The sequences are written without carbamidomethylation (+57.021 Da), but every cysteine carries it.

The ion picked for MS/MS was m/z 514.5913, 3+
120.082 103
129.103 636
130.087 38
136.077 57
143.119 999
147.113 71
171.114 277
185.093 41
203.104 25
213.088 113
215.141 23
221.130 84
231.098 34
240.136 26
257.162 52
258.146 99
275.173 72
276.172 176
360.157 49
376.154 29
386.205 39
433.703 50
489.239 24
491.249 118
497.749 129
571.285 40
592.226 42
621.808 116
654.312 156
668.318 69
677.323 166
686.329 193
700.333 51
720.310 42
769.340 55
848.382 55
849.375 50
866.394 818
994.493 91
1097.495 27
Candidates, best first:
* GLETFKPDYSEQK (0.99)
PTMs: none | Theoretical neutral mass: 1540.7409 Da | From protein: FMR1-interacting protein NUFIP2 (NUFIP2, Q7Z417) | Residues: 257-269 | Protein's organism: Homo sapiens | Neutral mass: 1540.752 Da | Residues whose order the peaks leave open: G1-L2, S10-E11
Labelled peaks:
147.11: y1 +K
275.17: y2 +Q
491.25: y4 +SE
654.31: y5 +Y
769.34: y6 +D
866.39: y7 +P
433.70: y7^2
994.49: y8 +K
497.75: y8^2
571.29: y9^2 +F
621.81: y10^2 +T
686.33: y11^2 +E
171.11: b2 +GL
129.10: y1-H2O
130.09: y1-NH3
257.16: y2-H2O
258.15: y2-NH3
386.21: y3-H2O
848.38: y7-H2O
849.38: y7-NH3
489.24: y8-NH3^2
677.32: y11-H2O^2
143.12: a2
185.09: internal PD-CO
203.10: internal ET-CO
213.09: internal PD
231.10: internal ET
276.17: internal FK
376.15: internal PDY
592.23: internal PDYSE
120.08: immonium F
136.08: immonium Y

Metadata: Origin (species): Homo sapiens. Precursor fragmentation: HCD.